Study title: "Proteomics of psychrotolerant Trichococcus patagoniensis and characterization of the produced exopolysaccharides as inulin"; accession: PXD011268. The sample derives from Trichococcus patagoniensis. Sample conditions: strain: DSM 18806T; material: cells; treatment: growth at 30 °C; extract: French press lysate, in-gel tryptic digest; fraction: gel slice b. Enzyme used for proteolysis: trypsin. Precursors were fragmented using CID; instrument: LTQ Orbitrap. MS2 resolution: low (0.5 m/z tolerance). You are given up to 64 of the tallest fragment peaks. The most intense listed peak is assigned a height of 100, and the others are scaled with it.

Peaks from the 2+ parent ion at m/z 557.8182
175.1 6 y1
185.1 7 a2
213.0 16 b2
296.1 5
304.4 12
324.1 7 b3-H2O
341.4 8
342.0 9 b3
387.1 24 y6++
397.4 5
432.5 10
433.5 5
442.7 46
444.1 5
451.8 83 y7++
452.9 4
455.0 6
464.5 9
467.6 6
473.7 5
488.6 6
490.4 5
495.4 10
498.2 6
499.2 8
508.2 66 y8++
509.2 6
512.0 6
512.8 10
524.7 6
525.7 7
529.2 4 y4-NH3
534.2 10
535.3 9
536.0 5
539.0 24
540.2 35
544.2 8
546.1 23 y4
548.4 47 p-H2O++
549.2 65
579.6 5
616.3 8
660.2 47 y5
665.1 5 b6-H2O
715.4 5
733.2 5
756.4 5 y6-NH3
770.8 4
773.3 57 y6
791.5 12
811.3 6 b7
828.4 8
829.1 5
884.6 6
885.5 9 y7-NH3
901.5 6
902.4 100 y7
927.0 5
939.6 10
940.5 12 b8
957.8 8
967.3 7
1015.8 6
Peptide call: VLELNNKER
Conf.: 0.99
Other candidates: -
Monoisotopic mass: 1113.6142 Da
Explained intensity: 54%
Backbone bonds with an ion: 7 of 8
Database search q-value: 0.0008
Protein's organism: Trichococcus patagoniensis
Residues the ladder does not order: N6-K7